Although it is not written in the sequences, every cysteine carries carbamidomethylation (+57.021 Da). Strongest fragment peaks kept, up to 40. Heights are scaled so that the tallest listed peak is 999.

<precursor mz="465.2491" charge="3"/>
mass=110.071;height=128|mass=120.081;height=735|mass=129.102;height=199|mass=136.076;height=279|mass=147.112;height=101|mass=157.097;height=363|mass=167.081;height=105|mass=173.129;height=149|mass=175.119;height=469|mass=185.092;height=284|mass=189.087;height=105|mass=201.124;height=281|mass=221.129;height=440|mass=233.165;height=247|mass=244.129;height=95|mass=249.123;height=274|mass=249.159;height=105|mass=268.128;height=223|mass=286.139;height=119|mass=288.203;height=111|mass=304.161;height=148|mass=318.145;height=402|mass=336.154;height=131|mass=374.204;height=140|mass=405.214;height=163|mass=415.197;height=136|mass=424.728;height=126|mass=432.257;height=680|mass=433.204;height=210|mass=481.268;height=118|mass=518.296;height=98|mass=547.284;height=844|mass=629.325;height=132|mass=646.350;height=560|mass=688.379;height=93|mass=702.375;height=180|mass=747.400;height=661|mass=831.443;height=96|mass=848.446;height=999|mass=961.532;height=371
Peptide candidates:
- PSTFLTTVDKER [confident, 99%]
Molecular formula: C61H100N16O21 | Error: +0.4 ppm | Intensity explained: 85% | Cleavages seen: 10 of 11 | Protein: Dolichyl-diphosphooligosaccharide--protein glycosyltransferase subunit 2 (DPMN_069810, A0A9D3YZQ2) | Neutral mass: 1392.725 Da | Peptide ends: one end was not made by the enzyme
Explained peaks:
mass=110.071;height=128 <unassigned>|mass=120.081;height=735 <immonium F>|mass=129.102;height=199 <unassigned>|mass=136.076;height=279 <unassigned>|mass=147.112;height=101 <unassigned>|mass=157.097;height=363 <a2>|mass=167.081;height=105 <b2-18>|mass=173.129;height=149 <internal TV-28>|mass=175.119;height=469 <y1>|mass=185.092;height=284 <b2>|mass=189.087;height=105 <internal ST>|mass=201.124;height=281 <internal TV>|mass=221.129;height=440 <internal TF-28>|mass=233.165;height=247 <unassigned>|mass=244.129;height=95 <internal DK>|mass=249.123;height=274 <internal TF>|mass=249.159;height=105 <unassigned>|mass=268.128;height=223 <b3-18>|mass=286.139;height=119 <b3>|mass=288.203;height=111 <unassigned>|mass=304.161;height=148 <y2>|mass=318.145;height=402 <internal STF-18>|mass=336.154;height=131 <internal STF>|mass=374.204;height=140 <y6^2>|mass=405.214;height=163 <a4>|mass=415.197;height=136 <b4-18>|mass=424.728;height=126 <y7^2>|mass=432.257;height=680 <y3>|mass=433.204;height=210 <b4>|mass=481.268;height=118 <y8^2>|mass=518.296;height=98 <unassigned>|mass=547.284;height=844 <y4>|mass=629.325;height=132 <b6-18>|mass=646.350;height=560 <y5>|mass=688.379;height=93 <unassigned>|mass=702.375;height=180 <unassigned>|mass=747.400;height=661 <y6>|mass=831.443;height=96 <unassigned>|mass=848.446;height=999 <y7>|mass=961.532;height=371 <y8>

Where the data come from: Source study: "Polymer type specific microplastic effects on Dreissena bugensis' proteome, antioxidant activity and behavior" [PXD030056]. Sample species: Dreissena rostriformis bugensis. Experimental condition: material: digestive gland. The proteins were cleaved with trypsin. What were the spectra measured on? Q Exactive HF-X.